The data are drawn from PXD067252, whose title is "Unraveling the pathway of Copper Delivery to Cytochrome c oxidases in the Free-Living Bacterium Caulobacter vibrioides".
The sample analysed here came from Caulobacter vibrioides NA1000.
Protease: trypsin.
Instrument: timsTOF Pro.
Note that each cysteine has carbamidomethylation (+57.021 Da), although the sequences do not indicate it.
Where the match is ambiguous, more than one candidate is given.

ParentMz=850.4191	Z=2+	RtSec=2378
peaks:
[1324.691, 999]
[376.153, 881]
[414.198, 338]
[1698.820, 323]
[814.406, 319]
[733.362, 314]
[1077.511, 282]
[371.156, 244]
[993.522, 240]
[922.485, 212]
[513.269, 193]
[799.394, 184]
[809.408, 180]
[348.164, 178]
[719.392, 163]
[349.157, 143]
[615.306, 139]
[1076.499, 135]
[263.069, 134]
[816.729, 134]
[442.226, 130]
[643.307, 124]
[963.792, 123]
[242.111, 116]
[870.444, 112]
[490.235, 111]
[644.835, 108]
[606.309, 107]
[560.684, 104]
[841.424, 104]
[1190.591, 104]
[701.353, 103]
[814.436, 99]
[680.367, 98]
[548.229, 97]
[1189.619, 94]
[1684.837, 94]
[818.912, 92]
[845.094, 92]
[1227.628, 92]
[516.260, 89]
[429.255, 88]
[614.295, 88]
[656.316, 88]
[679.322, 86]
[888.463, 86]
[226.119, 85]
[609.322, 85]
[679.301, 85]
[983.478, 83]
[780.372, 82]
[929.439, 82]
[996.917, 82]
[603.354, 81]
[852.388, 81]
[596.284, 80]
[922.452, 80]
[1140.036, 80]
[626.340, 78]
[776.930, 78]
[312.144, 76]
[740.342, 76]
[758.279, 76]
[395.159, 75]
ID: M[Oxidation]DLPAYAIEAEGLYK
Confidence: near certain
PTMs: oxidation on M1; Calculated mass: 1698.8175 Da; Precursor mass error: +3.6 ppm; Matched intensity: 36%; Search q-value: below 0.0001; Protein: ABC transporter ATP-binding protein (CCNA_00188, A0A0H3C4N4); Location: 1-15; Taxon: Caulobacter vibrioides; Neutral mass: 1698.824 Da; Order not fixed by the main ion series: M1-D2, A5-Y6, E11-K15
Ions assigned: 609.322 y5, 680.367 y6 +A, 809.408 y7 +E, 922.485 y8 +I, 993.522 y9 +A, 1227.628 y11 +AY, 1324.691 y12 +P, 719.392 y13^2 +L, 263.069 b2 +M[Oxidation]D, 376.153 b3 +L, 643.307 b6-CH4SO, 348.164 a3, 841.424 precursor-H2O^2